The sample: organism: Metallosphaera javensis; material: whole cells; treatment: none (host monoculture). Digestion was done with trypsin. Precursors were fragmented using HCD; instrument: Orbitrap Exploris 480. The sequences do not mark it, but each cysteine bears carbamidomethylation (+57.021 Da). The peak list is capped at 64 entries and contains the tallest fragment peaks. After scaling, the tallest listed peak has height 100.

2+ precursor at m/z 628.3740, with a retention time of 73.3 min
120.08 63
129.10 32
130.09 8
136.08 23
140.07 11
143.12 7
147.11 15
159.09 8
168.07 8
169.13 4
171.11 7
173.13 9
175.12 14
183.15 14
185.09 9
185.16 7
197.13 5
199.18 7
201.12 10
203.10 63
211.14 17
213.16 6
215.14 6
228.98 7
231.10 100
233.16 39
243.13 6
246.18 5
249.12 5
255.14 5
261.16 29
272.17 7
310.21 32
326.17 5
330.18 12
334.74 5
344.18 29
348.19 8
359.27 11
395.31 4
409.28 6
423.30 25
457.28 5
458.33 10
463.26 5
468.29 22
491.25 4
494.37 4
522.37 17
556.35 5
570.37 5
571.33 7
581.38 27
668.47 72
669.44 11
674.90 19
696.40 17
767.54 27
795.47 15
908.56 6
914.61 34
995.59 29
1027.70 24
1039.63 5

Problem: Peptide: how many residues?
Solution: Length: 11 residues.

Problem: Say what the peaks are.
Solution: y1 +R 175.12, y2 +P 272.17, y4 +PV 468.29, y5 +I 581.38, y6 +N(+0.98) 696.40, y7 +V 795.47, y8 +L 908.56, y9 +S 995.59, b2 +LF 261.16, b3 +S 348.19, y2-17 255.14, b3-18 330.18, a2 233.16, internal IPV 310.21, internal N(+0.98)IP 326.17, imm. F 120.08

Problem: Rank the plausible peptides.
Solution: LFSLVN(+0.98)IPVPR
Posterior probability: 99%
Lower-ranked matches: n/a

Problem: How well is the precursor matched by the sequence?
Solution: The m/z calculates to 628.3741, so the error is -0.1 ppm.

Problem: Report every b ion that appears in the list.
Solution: b2 and b3.

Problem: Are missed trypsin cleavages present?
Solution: No missed cleavages.

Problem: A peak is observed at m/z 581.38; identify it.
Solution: m/z: 581.38 | Ion: y5 | Description: the last 5 residues (IPVPR), charge 1+